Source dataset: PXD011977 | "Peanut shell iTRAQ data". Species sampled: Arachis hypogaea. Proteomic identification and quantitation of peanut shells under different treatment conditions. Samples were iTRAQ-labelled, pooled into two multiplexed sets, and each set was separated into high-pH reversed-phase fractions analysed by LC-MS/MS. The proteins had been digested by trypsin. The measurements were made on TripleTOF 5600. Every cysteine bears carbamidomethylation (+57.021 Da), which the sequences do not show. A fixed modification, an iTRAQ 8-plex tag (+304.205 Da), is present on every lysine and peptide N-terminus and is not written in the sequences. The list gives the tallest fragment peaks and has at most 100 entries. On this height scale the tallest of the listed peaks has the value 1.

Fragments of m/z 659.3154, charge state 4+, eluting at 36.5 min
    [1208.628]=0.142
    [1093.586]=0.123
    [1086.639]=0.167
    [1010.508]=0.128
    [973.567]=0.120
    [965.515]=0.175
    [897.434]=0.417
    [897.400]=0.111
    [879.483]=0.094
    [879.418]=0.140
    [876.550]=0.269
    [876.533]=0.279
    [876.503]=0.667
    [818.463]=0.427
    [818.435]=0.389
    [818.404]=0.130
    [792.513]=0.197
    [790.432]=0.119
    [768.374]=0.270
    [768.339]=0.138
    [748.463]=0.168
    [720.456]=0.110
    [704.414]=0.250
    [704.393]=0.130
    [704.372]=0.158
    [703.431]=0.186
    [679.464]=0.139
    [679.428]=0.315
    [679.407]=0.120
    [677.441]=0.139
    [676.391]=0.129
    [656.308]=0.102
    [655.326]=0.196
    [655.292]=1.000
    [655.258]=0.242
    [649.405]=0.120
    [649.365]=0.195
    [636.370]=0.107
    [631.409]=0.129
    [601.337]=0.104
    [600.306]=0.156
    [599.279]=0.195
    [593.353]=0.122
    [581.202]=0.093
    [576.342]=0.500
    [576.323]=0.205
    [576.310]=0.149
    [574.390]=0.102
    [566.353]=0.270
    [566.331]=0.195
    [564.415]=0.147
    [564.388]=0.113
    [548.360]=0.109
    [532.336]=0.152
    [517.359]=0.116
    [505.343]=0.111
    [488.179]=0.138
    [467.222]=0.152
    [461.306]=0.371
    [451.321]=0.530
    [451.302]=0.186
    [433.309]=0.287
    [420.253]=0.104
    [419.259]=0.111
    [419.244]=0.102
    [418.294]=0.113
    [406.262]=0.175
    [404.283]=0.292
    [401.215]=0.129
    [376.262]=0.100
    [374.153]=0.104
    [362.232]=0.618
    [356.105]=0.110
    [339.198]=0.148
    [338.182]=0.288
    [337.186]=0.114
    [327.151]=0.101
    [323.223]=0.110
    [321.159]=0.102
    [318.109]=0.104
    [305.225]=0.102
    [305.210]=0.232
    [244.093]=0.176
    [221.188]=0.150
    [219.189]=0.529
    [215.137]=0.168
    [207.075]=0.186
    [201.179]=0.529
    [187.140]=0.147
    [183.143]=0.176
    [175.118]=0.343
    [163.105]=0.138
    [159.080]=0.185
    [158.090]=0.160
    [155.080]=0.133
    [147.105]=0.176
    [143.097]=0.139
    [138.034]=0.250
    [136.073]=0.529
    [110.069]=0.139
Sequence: GVDQNFQDEEGTLEIGMEYR (99%)
Error: +3.9 ppm
Matched intensity: 24%
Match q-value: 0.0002
Residues whose order the peaks leave open: Q7-T12, G16-M17
Ions assigned:
  158.090 y1-NH3
  175.118 y1
  321.159 y2-NH3
  338.182 y2
  362.232 b1
  433.309 a2
  461.306 b2
  467.222 y3
  576.323 b3
  655.292 y5
  704.393 b4
  768.374 y6
  818.435 b5
  879.418 y7-H2O
  897.400 y7
  965.515 b6
  1010.508 y8